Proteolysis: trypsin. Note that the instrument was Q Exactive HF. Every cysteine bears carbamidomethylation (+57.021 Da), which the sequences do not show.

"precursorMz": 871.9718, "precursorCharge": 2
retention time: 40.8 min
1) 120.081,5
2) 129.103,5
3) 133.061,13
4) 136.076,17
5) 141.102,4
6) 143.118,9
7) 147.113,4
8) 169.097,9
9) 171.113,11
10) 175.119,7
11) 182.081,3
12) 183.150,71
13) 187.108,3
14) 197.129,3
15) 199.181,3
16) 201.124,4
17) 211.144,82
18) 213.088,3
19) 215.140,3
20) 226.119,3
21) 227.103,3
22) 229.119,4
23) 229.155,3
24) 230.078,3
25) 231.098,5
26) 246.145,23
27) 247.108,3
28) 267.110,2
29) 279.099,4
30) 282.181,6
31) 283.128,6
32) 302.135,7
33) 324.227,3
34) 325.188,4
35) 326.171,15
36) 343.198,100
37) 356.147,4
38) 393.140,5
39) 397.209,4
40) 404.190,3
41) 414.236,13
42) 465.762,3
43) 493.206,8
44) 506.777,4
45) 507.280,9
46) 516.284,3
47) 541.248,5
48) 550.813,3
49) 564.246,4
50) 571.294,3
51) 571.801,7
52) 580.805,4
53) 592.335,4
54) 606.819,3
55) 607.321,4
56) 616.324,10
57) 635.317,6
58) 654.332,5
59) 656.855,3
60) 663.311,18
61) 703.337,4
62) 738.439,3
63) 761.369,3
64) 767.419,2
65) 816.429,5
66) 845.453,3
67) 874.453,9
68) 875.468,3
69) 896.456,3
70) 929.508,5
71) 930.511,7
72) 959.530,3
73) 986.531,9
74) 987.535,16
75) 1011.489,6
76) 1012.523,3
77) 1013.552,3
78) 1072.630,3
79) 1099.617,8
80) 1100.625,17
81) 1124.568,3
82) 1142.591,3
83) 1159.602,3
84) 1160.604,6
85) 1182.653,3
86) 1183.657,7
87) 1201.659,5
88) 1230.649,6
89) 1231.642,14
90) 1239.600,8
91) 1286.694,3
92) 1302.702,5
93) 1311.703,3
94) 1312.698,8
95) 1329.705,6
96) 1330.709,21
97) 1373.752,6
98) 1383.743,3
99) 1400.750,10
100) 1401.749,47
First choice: VAPEEHPILLTEAPLN
Certainty: near certain
Other possibilities: none found
Chemical formula: C79H127N19O25; Intensity explained: 33%; Cleavages seen: 9 of 15; Order taken from the database: V1-A2, P3-E4, E5-H6, P7-L9, T11-E12
Explained peaks:
133.06: y1
246.15: y2
343.20: y3
414.24: y4
171.11: b2
397.21: b4
663.31: b6
986.53: b9
1099.62: b10
1329.71: b12
1400.75: b13
229.12: y2-NH3
325.19: y3-H2O
326.17: y3-NH3
1182.65: b11-H2O
1311.70: b12-H2O
143.12: a2
635.32: a6
282.18: APL internal
302.14: TEA internal
324.23: PIL internal
356.15: PEE internal
493.21: PEEH internal